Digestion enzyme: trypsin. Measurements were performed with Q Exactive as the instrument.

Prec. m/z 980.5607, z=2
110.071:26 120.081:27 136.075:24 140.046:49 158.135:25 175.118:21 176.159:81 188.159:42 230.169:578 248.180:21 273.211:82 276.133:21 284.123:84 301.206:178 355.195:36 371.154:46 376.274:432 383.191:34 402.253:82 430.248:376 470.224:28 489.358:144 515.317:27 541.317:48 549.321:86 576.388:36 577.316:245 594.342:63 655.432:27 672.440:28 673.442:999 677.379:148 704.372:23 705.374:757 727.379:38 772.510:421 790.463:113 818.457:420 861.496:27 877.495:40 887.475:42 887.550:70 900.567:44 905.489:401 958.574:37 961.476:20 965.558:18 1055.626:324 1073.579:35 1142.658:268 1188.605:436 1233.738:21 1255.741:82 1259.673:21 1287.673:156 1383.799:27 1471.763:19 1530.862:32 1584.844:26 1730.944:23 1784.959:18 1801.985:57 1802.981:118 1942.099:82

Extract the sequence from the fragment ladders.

With a charge of 2+, the precursor at m/z 980.5607 amounts to 1959.107 Da as a neutral molecule.

y series, read from the C-terminus, beginning at water plus a proton (19.018):
y1 376.274: +357.256 = K(+229.16)
y2 489.358: +113.084 = L/I
y3 576.388: +87.030 = S
y4 673.442: +97.054 = P
y5 772.510: +99.068 = V
y 958.574: +186.064 = a gap that fits W, or A + D, or E + G (order open)
y 1055.626: +97.052 = P
y 1142.658: +87.032 = S
y 1255.741: +113.083 = L/I
y 1383.799: +128.058 = Q
y 1530.862: +147.063 = F
Subtract the last y ion from the whole peptide (MH+): 429.25 = a gap that fits A + E, after taking off the terminal +229.16 (order open)

b ions in order from the N-terminus, measured from a proton (1.007):
b1 301.206: +300.199 = A with the terminal +229.16
b2 430.248: +129.042 = E
b3 577.316: +147.068 = F
b4 705.374: +128.058 = Q
b5 818.457: +113.083 = L/I
b6 905.489: +87.032 = S
b8 1073.579: +168.090 = a gap that fits A + P (order open)
b9 1188.605: +115.026 = D
b10 1287.673: +99.068 = V
b12 1471.763: +184.090 = a gap that fits P + S (order open)
b13 1584.844: +113.081 = L/I
MH+ minus water minus the last b ion: 357.26 = K(+229.16)

From b 1073.579, y 958.574 and the neutral mass: 71.03 = A

[TMT6plex]-AEFQISPADVPSLK[TMT6plex] is the matched peptide, and its calculated mass is 1959.108 Da. The masses do not tell L from I, so that choice is not read from the ladders.

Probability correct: 99%
Peaks accounted for: 120.08 F immonium, 230.17 intact tag, 273.21 a1, 276.13 internal FQ, 284.12 internal PAD, 301.21 b1, 371.15 internal SPAD, 376.27 y1, 383.19 internal PADV, 402.25 a2, 430.25 b2, 489.36 y2, 549.32 a3, 576.39 y3, 577.32 b3, 655.43 y4-H2O, 673.44 y4, 677.38 a4, 705.37 b4, 772.51 y5, 790.46 a5, 818.46 b5, 877.50 a6, 887.48 b6-H2O, 905.49 b6, 958.57 y7, 1055.63 y8, 1073.58 b8, 1142.66 y9, 1188.61 b9, 1255.74 y10, 1259.67 a10, 1287.67 b10, 1383.80 y11, 1471.76 b12, 1530.86 y12, 1584.84 b13